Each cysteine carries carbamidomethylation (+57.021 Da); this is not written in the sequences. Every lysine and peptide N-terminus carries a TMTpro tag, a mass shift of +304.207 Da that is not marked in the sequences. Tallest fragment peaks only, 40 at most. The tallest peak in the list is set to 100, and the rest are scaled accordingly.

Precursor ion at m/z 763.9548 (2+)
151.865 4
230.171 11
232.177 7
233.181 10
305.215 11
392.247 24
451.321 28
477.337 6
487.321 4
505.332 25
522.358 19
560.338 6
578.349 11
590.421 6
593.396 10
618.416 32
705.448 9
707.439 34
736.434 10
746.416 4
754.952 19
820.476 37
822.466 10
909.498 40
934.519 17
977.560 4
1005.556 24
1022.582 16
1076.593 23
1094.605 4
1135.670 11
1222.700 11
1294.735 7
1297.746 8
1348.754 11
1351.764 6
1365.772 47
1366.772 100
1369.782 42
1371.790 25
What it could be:
#1 SLISDNAAK (confidence 99%)
Elemental formula: C54[13C]14H117N13[15N]4O21
Mass error: -0.7 ppm
Matched intensity: 56%
Bonds covered: 8 of 8
Taxon: Mus musculus
Peptide ends: one end was not made by the enzyme
Peak labels: 305.215 is tag ion, 392.247 is b1, 451.321 is y1, 477.337 is a2, 487.321 is b2-H2O, 505.332 is b2, 522.358 is y2, 590.421 is a3, 593.396 is y3, 618.416 is b3, 705.448 is b4, 707.439 is y4, 754.952 is prec-H2O++, 820.476 is b5, 822.466 is y5, 909.498 is y6, 934.519 is b6, 977.560 is a7, 1005.556 is b7, 1022.582 is y7, 1076.593 is b8, 1135.670 is y8

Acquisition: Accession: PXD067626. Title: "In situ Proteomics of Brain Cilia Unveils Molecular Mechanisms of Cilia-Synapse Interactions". Taxon: Mus musculus. Streptavidin bead enrichment of biotinylated proteins, on-bead trypsin digestion, TMTpro labelling, pooling, high-pH reversed-phase fractionation (6 or 12 fractions); nanoLC on Accucore C18 with FAIMS on Orbitrap Exploris 480 or Ascend, HCD MS2. The digestion used trypsin. Ions fragmented via HCD.